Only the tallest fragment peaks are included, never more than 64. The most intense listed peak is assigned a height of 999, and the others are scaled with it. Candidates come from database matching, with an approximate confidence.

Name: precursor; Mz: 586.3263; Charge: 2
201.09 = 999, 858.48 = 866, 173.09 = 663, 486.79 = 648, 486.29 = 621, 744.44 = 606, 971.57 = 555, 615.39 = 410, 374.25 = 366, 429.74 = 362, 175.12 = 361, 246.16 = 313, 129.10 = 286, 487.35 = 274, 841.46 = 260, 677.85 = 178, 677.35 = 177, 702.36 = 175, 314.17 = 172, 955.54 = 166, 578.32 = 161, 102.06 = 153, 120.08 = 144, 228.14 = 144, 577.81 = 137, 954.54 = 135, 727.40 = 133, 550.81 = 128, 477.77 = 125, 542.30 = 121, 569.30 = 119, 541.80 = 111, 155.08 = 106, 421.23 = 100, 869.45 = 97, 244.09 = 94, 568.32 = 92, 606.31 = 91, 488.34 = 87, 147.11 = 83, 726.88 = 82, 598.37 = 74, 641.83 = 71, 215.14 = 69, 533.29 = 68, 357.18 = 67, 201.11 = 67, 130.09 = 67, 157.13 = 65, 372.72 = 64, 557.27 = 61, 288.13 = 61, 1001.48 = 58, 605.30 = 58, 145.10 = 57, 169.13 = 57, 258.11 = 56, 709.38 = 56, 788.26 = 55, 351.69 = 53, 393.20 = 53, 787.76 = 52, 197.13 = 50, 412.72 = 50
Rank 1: AELNEQIKAR, probability 99%
Modifications: none
Elemental formula: C49H86N16O17
Monoisotopic mass: 1170.6357 Da
Error: +2.0 ppm
Intensity explained: 71%
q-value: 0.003
Protein match: TIGR00255 family protein (SAMN02745219_00478, A0A1M6BQM2)
Observed mass: 1170.638 Da
Order not fixed by the main ion series: Q6-I7
Matched peaks: {"102.06": "immonium E", "173.09": "a2", "175.12": "y1", "201.09": "b2", "228.14": "int LN", "244.09": "int NE", "246.16": "y2", "258.11": "int EQ", "314.17": "b3", "357.18": "int ELN", "372.72": "y6(2+)", "374.25": "y3", "421.23": "y7-NH3(2+)", "429.74": "y7(2+)", "477.77": "y8-NH3(2+)", "486.29": "y8(2+)", "486.79": "y8(2+) M+1", "541.80": "y9-H2O(2+)", "542.30": "y9-NH3(2+)", "550.81": "y9(2+)", "577.81": "parent-NH3(2+)", "598.37": "y5-NH3", "615.39": "y5", "744.44": "y6", "841.46": "y7-NH3", "858.48": "y7", "954.54": "y8-NH3", "971.57": "y8"}

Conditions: Sample: Desulfofundulus sp. TPOSR. Sample conditions: strain: TPOSR (DSM 110707); genome: GCF_011393055.1; material: cells; treatment: lactate (20 mM) as electron donor; time: mid-exponential phase. Enzyme used for proteolysis: trypsin. The peptide ions were fragmented by HCD; the mass spectrometer was Orbitrap Exploris 480.